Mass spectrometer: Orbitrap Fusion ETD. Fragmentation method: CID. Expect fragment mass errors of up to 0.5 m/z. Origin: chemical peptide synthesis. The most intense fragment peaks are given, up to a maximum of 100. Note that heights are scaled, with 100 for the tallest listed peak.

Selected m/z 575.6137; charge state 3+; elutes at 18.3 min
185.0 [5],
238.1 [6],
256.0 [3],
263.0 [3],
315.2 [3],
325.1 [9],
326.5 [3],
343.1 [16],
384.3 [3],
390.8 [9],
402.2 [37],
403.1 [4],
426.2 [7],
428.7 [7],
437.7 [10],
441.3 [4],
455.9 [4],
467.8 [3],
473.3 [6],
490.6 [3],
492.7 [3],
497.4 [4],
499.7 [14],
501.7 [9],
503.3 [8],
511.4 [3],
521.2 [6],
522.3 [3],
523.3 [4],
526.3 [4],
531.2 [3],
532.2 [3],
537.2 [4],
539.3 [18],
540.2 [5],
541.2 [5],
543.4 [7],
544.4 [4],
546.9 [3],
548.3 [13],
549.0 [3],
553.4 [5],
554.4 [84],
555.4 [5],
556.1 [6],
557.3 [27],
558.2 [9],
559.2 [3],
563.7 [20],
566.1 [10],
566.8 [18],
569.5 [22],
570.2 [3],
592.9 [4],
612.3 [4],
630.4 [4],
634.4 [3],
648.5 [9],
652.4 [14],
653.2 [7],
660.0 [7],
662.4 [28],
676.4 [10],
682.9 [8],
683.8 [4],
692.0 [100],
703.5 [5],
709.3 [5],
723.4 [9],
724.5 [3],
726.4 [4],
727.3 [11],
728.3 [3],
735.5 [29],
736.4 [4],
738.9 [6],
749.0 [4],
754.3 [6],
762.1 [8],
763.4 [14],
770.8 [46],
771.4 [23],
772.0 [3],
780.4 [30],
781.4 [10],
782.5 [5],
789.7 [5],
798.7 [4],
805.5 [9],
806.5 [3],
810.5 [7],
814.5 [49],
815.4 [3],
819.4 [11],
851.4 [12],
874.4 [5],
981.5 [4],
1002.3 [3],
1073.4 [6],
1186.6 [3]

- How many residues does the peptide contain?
  Number of residues: 18.

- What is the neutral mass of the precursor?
  1723.819 Da = 3 × (m/z − 1.00728).

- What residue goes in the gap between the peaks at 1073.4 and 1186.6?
  A gap of 113.2 fits leucine or isoleucine (L/I), residue mass 113.1.

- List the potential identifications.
  PSASPTADM[Oxidation]AGALHPSAK
ID confidence: very high
Alternatives: -

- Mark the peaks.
  185.0 [b2], 238.1 [b3-H2O], 256.0 [b3], 325.1 [b4-H2O], 343.1 [b4], 390.8 [y8++], 402.2 [y4], 403.1 [y4 isotope], 426.2 [y9++], 437.7 [b9++], 499.7 [y10++], 501.7 [b11++], 521.2 [y5-H2O], 539.3 [y5], 540.2 [y5 isotope], 541.2 [b6], 548.3 [y11-H2O++], 557.3 [y11++], 592.9 [y12++], 612.3 [b7], 652.4 [y6], 662.4 [b14++], 692.0 [y14++], 709.3 [b8-H2O], 723.4 [y7], 724.5 [y7 isotope], 727.3 [b8], 728.3 [b8 isotope], 735.5 [y15++], 754.3 [b16++], 763.4 [y8-NH3], 770.8 [y16++], 780.4 [y8], 781.4 [y8 isotope], 805.5 [y17-H2O++], 814.5 [y17++], 851.4 [y9], 874.4 [b9], 1002.3 [b11], 1073.4 [b12], 1186.6 [b13]

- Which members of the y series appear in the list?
  y4, y5, y6, y7, y8, y9, y10, y11, y12, y14, y15, y16 and y17.

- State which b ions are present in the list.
  b2, b3, b4, b6, b7, b8, b9, b11, b12, b13, b14 and b16.

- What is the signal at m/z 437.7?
  It is b9++ at m/z 437.7: the first 9 residues (PSASPTADM), charge 2+.

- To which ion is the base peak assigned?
  Assignment for m/z 692.0: y14++, i.e. the last 14 residues (PTADMAGALHPSAK), charge 2+.